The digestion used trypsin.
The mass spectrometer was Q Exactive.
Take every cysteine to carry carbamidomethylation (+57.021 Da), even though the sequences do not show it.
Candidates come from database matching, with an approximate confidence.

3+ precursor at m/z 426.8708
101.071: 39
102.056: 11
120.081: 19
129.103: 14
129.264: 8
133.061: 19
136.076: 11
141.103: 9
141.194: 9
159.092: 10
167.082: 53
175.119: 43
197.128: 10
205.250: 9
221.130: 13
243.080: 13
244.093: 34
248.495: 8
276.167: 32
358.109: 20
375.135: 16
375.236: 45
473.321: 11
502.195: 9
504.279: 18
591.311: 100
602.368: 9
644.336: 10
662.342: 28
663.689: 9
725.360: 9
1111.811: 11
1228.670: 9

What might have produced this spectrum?
EMDQLASEVTR [near certain]

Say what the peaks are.
591.311 y5, 375.236 y3, 175.119 y1, 101.071 immonium Q, 244.093 internal DQ, 276.167 y2, 662.342 y6, 358.109 b3-H2O, 504.279 y4, 375.135 internal MDQ, 243.080 b2-H2O, 102.056 a1, 644.336 y6-H2O